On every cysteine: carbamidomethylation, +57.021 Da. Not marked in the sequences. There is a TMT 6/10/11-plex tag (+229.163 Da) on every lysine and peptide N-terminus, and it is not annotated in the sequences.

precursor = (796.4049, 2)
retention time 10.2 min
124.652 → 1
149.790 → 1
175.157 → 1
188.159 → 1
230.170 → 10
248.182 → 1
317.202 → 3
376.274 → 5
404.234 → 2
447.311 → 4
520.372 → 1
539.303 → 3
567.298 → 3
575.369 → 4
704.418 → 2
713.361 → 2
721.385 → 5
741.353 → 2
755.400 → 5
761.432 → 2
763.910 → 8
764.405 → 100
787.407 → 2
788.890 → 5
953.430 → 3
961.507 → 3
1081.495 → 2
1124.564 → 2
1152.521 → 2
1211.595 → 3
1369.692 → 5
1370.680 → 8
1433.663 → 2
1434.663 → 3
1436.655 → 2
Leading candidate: SSYSSM(ox)EQAK
Confidence: 0.90
Modified residues: oxidation on M6; Calculated monoisotopic mass: 1590.7965 Da; Intensity explained: 70%; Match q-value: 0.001; Source protein: E3 ubiquitin-protein ligase (DTX3L, A0A8V0ZF21); Species: Gallus gallus; Order not fixed by the main ion series: none
Annotation:
* 376.274 = y1 +K
* 447.311 = y2 +A
* 575.369 = y3 +Q
* 704.418 = y4 +E
* 317.202 = b1 +S
* 404.234 = b2 +S
* 567.298 = b3 +Y
* 741.353 = b5 +SS
* 961.507 = y7-CH4SO
* 1081.495 = b8-CH4SO
* 539.303 = a3
* 713.361 = a5
* 764.405 = prec-CH4SO 2+
* 787.407 = prec-H2O 2+
* 230.170 = intact tag

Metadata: Biological source: Gallus gallus. Bursa ground in liquid nitrogen, TCA/acetone precipitation, SDS lysis, trypsin digestion, TMT labelling and pooling, high-pH reversed-phase fractionation into 6 fractions; nanoLC (EASY-nLC 1000) Q Exactive Plus DDA. Sample conditions: strain: specific-pathogen-free chicken; material: bursa of Fabricius; fraction: 8. The protease used was trypsin. MS instrument: Q Exactive Plus | fragmentation: HCD.